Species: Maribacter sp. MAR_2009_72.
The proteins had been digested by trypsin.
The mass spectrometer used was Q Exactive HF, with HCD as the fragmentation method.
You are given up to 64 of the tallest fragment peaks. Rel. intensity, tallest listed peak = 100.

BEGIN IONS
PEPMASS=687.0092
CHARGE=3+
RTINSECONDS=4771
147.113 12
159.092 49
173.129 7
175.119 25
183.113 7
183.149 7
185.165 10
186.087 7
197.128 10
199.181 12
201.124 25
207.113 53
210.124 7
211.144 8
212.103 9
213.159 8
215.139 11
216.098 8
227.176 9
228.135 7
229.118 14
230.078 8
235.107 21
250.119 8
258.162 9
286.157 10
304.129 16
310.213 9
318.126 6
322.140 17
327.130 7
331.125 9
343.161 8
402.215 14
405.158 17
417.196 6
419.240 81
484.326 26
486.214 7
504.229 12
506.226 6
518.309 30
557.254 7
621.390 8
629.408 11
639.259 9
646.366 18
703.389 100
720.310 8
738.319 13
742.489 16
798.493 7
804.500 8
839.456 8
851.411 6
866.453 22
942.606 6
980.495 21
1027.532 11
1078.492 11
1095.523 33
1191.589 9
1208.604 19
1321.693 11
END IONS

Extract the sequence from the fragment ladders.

Precursor m/z 687.0092 at 3+ works out to 2058.006 Da neutral mass.

Start at 19.018 (water plus a proton) and follow the y series from the C-terminus:
y1 175.119: +156.101 = R
y3 419.240: +244.121 = a gap that may be F + P, or L/I + M (this step gives no order)
y4 518.309: +99.069 = V
y5 646.366: +128.057 = Q
y6 703.389: +57.023 = G
y7 866.453: +163.064 = Y
y8 980.495: +114.042 = N
y9 1095.523: +115.028 = D
y10 1208.604: +113.081 = L/I
y11 1321.693: +113.089 = L/I
Step from the last y ion to MH+: 737.32 = a gap that this step does not resolve

b series (read from the N-terminus; start 1.007, a proton):
b2 235.107: +234.100 = a gap that may be A + Y, or F + S, or H + P (this step gives no order)
b3 322.140: +87.033 = S
b5 639.259: +317.119 = a gap that may be M + W (this step gives no order)
b7 851.411: +212.152 = a gap that may be L/I + V (this step gives no order)

Joining the ladders at b 639.259 and y 1321.693: 99.07 = V

Combined: (234.100 Da)S(317.119 Da)VLLDNYGQV(244.121 Da)R. These steps give only the mass of each gap. Read L as L or I.

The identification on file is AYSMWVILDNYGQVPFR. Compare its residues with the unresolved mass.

234.100 Da is AY, whose residues add up to 234.100.
317.119 Da is MW, whose residues add up to 317.120.
244.121 Da is PF, whose residues add up to 244.121.
The whole peptide comes to 2058.003 Da, against 2058.006 measured.

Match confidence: confident
Fragment matches:
703.389,y6
419.240,y3
207.113,a2
159.092,immonium W
1095.523,y9
518.309,y4
201.124,LD-CO internal
175.119,y1
866.453,y7
235.107,b2
980.495,y8
1208.604,y10
646.366,y5
322.140,b3
405.158,SMW internal
304.129,b3-H2O
229.118,LD internal
402.215,y3-NH3
504.229,SMWV internal
199.181,IL-CO internal
1321.693,y11
1078.492,y9-NH3
185.165,VI-CO internal
286.157,WV internal
197.128,VP internal
639.259,b5
1191.589,y10-NH3
227.176,IL internal
258.162,WV-CO internal
343.161,LDN internal
213.159,VI internal
230.078,DN internal
210.124,y3^2
186.087,GQ internal
228.135,QV internal
318.126,MW internal
506.226,LDNY internal
851.411,b7
417.196,MWV internal